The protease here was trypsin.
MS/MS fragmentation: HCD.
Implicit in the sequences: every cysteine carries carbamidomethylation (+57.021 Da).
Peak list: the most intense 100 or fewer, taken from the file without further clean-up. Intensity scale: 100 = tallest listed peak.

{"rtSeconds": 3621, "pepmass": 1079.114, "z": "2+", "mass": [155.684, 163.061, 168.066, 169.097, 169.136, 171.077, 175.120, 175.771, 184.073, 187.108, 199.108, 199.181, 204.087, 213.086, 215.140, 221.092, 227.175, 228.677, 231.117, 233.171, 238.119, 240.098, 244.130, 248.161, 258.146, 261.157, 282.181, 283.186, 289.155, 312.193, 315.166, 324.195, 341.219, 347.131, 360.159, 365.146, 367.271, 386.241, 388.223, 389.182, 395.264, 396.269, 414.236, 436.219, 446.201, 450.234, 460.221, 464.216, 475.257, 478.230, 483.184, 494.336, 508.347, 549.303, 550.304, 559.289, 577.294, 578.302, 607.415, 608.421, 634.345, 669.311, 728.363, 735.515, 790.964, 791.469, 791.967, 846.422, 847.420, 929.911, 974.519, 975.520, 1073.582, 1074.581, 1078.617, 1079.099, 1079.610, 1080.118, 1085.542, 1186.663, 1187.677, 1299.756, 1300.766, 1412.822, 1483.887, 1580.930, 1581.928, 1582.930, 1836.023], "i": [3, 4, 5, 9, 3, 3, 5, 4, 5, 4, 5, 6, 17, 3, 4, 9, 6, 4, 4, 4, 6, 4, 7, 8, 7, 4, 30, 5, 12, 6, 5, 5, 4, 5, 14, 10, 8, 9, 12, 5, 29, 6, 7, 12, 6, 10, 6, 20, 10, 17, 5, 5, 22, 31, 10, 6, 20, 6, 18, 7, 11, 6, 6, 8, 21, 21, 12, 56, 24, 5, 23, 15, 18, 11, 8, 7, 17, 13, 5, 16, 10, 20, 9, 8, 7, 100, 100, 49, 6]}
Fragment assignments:
y2: 248.161
y6: 634.345
y8: 846.422
y9: 974.519
y10: 1073.582
y11: 1186.663
y12: 1299.756
y13: 1412.822
y14: 1483.887
b2: 221.092
b5: 464.216
b6: 577.294
b16: 1580.930
b16²⁺: 790.964
b4-H2O: 389.182
b5-H2O: 446.201
b6-H2O: 559.289
a5: 436.219
a6: 549.303
PA internal: 169.097
VS internal: 187.108
LI-CO internal: 199.181
PD internal: 213.086
LI internal: 227.175
GVS internal: 244.130
SGI internal: 258.146
IPA internal: 282.181
IPAL internal: 395.264
PALIIV internal: 607.415
IPA internal+i: 283.186
IPAL internal+i: 396.269
a6+i: 550.304
b6+i: 578.302
PALIIV internal+i: 608.421
b16²⁺+i: 791.469
b16²⁺+2i: 791.967
y8+i: 847.420
y9+i: 975.520
y10+i: 1074.581
y11+i: 1187.677
y12+i: 1300.766
b16+i: 1581.928
b16+2i: 1582.930
Peptide: YGVSGIPALIIVKPDGTEVTK
Estimated confidence: 0.99
Molecular formula: C99H165N23O30; Matched intensity: 70%; Cleavages seen: 13 of 20; Observed mass: 2156.213 Da; Residues whose order the peaks leave open: Y1-G2, V3-G5, P14-D15, T17-V19, T20-K21